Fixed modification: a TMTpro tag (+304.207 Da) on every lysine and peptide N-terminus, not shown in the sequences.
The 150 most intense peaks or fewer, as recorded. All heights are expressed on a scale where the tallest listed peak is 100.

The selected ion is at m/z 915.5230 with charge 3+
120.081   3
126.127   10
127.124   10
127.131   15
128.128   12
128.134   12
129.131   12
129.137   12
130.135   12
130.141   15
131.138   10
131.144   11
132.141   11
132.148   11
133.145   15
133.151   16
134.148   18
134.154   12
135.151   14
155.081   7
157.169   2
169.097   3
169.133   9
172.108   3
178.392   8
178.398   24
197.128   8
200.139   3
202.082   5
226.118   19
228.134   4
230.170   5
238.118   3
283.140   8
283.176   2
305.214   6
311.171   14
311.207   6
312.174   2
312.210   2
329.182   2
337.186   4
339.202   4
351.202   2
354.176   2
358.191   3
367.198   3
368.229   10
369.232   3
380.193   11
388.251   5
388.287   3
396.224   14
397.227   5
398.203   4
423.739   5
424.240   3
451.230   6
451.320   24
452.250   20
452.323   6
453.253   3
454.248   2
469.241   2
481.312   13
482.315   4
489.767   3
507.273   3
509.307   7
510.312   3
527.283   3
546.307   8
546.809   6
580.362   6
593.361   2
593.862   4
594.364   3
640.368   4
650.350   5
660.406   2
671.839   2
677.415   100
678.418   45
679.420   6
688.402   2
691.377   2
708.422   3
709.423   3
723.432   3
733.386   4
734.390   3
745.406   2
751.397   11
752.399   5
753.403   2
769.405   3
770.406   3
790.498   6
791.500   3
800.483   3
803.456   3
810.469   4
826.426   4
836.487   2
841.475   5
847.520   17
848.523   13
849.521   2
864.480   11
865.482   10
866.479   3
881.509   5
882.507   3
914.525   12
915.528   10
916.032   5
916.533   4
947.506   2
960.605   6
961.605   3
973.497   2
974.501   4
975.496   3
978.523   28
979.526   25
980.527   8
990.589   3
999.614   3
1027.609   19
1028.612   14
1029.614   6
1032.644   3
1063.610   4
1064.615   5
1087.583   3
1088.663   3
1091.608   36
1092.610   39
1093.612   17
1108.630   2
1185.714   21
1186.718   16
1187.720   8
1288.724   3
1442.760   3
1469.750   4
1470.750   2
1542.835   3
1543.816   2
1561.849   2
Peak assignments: tag reporter at 126.127, tag reporter at 127.124, tag reporter at 127.131, tag reporter at 128.128, tag reporter at 128.134, tag reporter at 129.131, tag reporter at 129.137, tag reporter at 130.135, tag reporter at 130.141, tag reporter at 131.138, tag reporter at 131.144, tag reporter at 132.141, tag reporter at 132.148, tag reporter at 133.145, tag reporter at 133.151, tag reporter at 134.148, tag reporter at 134.154, tag reporter at 135.151, int PG at 155.081, int AP at 169.097, int PV-CO at 169.133, int PV at 197.128, int IN-CO at 200.139, int NS at 202.082, int APG at 226.118, int IN at 228.134, tag ion at 305.214, int PVN at 311.171, int PVN 13C at 312.174, int TIN at 329.182, int PGAL at 339.202, int PGALG at 396.224, int PGALG 13C at 397.227, int PVNS at 398.203, y(1) at 451.320, b(1) at 452.250, y(1) 13C at 452.323, b(1) 13C at 453.253, int PVNSA at 469.241, int PGALGL at 509.307, int PGALGL 13C at 510.312, int PTTIN at 527.283, y(2) at 580.362, y(9)++ at 593.361, int PTTINI at 640.368, b(3) at 650.350, y(3) at 677.415, y(3) 13C at 678.418, y(3) 13C2 at 679.420, b(4)-H2O at 733.386, b(4)-H2O 13C at 734.390, b(4) at 751.397, b(4) 13C at 752.399, b(4) 13C2 at 753.403, y(4) at 790.498, y(4) 13C at 791.500, b(5)-CH4SO at 800.483, a(5) at 836.487, y(5) at 847.520, y(5) 13C at 848.523, y(5) 13C2 at 849.521, b(5) at 864.480, b(5) 13C at 865.482, b(5) 13C2 at 866.479, b(6)-CH4SO at 914.525, b(6)-CH4SO 13C at 915.528, b(6)-CH4SO 13C2 at 916.533, y(6) at 960.605, y(6) 13C at 961.605, b(6) at 978.523, b(6) 13C at 979.526, b(6) 13C2 at 980.527, b(7)-CH4SO at 1027.609, b(7)-CH4SO 13C at 1028.612, b(7)-CH4SO 13C2 at 1029.614, a(7) at 1063.610, a(7) 13C at 1064.615, y(8) at 1088.663, b(7) at 1091.608, b(7) 13C at 1092.610, b(7) 13C2 at 1093.612, y(9) at 1185.714, y(9) 13C at 1186.718, y(9) 13C2 at 1187.720
Possible identities:
- M(+15.99)PTTINIPVNSAPGALGLPEK (99%)
Modified residues: oxidation on M1
Explained intensity: 78%
Bond coverage: 14 of 20
Protein: Thiosulfate sulfurtransferase RDL2, mitochondrial (RDL2, Q08742)
Species: Saccharomyces cerevisiae
Order not fixed by the main ion series: P2-T3, P8-A12, G14-A15

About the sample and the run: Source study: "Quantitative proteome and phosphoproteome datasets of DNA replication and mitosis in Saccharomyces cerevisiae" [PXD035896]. This sample is of Saccharomyces cerevisiae origin. Cells harvested by centrifugation, rinsed with 20% TCA, digested, TMT-labelled and multiplexed; proteome and phosphopeptide-enriched fractions analysed on Orbitrap Fusion Lumos and Orbitrap Eclipse. The peptides result from digestion with trypsin. Which fragmentation method? HCD.